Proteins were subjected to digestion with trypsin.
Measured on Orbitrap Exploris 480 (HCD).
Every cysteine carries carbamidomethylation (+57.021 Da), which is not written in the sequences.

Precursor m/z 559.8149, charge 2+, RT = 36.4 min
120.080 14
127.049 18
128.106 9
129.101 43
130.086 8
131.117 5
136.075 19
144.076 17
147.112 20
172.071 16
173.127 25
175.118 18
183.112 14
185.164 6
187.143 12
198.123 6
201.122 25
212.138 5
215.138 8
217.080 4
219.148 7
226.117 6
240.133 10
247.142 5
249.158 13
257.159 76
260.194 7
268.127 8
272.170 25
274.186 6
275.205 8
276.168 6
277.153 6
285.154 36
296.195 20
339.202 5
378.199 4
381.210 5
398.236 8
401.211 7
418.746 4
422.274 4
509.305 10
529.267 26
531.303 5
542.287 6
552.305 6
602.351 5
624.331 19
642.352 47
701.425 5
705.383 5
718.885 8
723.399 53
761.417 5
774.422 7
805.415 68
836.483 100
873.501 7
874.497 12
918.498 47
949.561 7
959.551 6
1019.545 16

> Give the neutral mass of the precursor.
The expression (m/z − 1.00728) × 2 evaluates to 1117.615 Da.

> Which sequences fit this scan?
VTLYLQEPR (confidence 99%)

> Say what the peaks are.
y1 at 175.118 | y2 at 272.170 | y3 at 401.211 | y4 at 529.267 | y5 at 642.352 | y6 at 805.415 | y7 at 918.498 | y8 at 1019.545 | b2 at 201.122 | b2-18 at 183.112 | b3-18 at 296.195 | a2 at 173.127 | int(TLY) at 378.199 | Imm-Y at 136.075